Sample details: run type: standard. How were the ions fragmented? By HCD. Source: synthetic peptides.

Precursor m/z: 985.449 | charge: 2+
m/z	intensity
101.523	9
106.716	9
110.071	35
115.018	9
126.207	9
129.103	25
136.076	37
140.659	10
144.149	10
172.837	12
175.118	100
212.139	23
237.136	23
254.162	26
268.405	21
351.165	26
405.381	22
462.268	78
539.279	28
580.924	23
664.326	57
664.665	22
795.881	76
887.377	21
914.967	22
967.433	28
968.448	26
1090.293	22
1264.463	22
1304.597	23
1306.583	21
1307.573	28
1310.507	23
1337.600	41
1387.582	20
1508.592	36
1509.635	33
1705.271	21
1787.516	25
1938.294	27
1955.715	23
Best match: YSEPRPWSSTDSDSSLR - probable, 90%
PTMs: none | Formula: C83H124N24O32 | Calculated mass: 1968.8813 Da | Matched intensity: 38% | Measured neutral mass: 1968.883 Da | Stretches of unproven order: Y1-E3, P4-R5, P6-S8, S9-D11, S12-D13, S14-L16
Annotated peaks: 136.08: imm Y | 175.12: y1 | 462.27: y4 | 664.33: y6 | 795.88: y14++ | 967.43: y9 | 1306.58: b11 | 1337.60: y12